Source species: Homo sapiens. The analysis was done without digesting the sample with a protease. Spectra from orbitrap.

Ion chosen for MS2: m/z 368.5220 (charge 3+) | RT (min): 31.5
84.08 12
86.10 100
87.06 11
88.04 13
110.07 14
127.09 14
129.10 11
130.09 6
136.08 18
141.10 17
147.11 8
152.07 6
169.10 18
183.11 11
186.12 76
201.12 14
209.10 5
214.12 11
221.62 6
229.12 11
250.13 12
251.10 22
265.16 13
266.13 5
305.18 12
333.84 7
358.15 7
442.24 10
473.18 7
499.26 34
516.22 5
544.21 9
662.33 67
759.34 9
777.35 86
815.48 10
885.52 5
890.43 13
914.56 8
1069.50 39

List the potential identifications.
NVIDYGHASK (secure, 99%)

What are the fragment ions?
86.10  immonium L/I
777.35  y7+
186.12  a2+
499.26  y5+
136.08  immonium Y
201.12  internal-ID-CO
110.07  immonium H
890.43  y8+
88.04  immonium D
305.18  y3+
84.08  immonium K-NH3
250.13  y5++
129.10  y1-H2O+
87.06  a1+
229.12  internal-ID
214.12  b2+
442.24  y4+
759.34  y7-H2O+
147.11  y1+
358.15  internal-YGH
473.18  internal-DYGH
130.09  y1-NH3+
221.62  y4++
209.10  internal-HA
266.13  internal-GHA

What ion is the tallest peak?
m/z 86.10, ion immonium L/I, the immonium ion of leucine or isoleucine.